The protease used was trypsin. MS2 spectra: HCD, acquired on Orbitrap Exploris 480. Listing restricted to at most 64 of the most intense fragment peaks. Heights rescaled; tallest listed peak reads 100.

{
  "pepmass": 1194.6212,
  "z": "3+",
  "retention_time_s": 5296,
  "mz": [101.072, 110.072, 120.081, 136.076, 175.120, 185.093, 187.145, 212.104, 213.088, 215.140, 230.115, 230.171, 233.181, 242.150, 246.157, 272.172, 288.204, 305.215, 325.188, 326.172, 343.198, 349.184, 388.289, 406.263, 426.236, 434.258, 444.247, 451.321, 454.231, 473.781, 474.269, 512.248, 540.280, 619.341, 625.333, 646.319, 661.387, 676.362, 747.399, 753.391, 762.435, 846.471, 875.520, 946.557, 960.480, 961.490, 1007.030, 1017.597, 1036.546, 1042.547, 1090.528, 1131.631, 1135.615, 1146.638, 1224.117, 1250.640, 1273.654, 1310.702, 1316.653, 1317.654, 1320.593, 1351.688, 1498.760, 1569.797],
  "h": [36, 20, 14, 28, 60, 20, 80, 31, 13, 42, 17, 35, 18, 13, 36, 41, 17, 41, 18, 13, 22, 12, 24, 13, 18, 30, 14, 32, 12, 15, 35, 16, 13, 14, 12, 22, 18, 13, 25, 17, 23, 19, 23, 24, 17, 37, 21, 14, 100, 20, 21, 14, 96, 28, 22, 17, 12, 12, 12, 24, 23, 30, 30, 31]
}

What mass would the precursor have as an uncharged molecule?
First m/z − 1.00728, then × 3: 3580.842 Da.

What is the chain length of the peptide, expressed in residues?
Peptide length = 28 residues.

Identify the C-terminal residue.
Arginine, R.

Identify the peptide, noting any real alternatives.
[+304.2071]-EGGAGAVDEDDFIK[+304.2071]AFTDVPSVQIYSSR
Confidence: very high, 99%
Other contenders: -

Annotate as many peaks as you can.
101.072: imm. Q
120.081: imm. F
136.076: imm. Y
175.120: y1
185.093: PS internal
242.150: QI internal
305.215: cleaved tag
349.184: y3
406.263: a1
434.258: b1
512.248: y4
619.341: b4
625.333: y5
676.362: b5
747.399: b6
753.391: y6
846.471: b7
961.490: b8
1007.030: b14++
1036.546: y9
1042.547: b15++
1090.528: b9
1131.631: y17++
1135.615: y10
1224.117: b18++
1250.640: y11
1273.654: b19++
1320.593: b11
1351.688: y12
1498.760: y13
1569.797: y14

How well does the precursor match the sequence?
m/z calculated: 1194.6134. Resulting error: +6.6 ppm.